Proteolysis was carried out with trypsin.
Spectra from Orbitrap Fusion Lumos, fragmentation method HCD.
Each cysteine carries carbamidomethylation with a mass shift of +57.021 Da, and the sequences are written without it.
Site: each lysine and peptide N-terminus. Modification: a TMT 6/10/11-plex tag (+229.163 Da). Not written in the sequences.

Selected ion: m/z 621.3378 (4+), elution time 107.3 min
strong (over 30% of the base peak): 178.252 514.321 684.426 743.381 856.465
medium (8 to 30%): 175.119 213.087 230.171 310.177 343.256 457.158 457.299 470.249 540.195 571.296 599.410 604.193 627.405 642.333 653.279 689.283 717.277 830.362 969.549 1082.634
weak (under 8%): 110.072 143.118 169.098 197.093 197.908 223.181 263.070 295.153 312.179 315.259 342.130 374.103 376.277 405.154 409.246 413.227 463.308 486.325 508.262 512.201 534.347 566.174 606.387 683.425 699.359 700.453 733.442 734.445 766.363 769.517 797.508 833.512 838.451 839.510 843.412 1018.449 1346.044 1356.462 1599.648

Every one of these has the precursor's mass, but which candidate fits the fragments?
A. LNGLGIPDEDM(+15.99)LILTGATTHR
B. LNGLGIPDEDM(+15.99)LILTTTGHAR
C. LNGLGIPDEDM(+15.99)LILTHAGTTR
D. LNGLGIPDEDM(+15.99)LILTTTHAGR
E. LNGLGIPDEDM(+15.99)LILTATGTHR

Answer: E (LNGLGIPDEDM(+15.99)LILTATGTHR). Matched b and y ion counts: 15 for A, 13 for B, 13 for C, 13 for D and 17 for E.

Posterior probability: 99%
What each peak is: Imm-H at 110.072 | y1 at 175.119 | int(PD) at 213.087 | whole tag at 230.171 | int(DM(+15.99)) at 263.070 | y2-NH3 at 295.153 | y2 at 312.179 | a1 at 315.259 | int(PDE) at 342.130 | b1 at 343.256 | y3 at 413.227 | int(PDED) at 457.158 | b2 at 457.299 | y4 at 470.249 | a3 at 486.325 | b3 at 514.321 | y5 at 571.296 | a4 at 599.410 | int(PDEDM(+15.99)) at 604.193 | b4 at 627.405 | y6 at 642.333 | b5 at 684.426 | int(PDEDM(+15.99)L) at 717.277 | y7 at 743.381 | a6 at 769.517 | b6 at 797.508 | y8-H2O at 838.451 | y15(2+) at 843.412 | y8 at 856.465 | y9 at 969.549 | y10 at 1082.634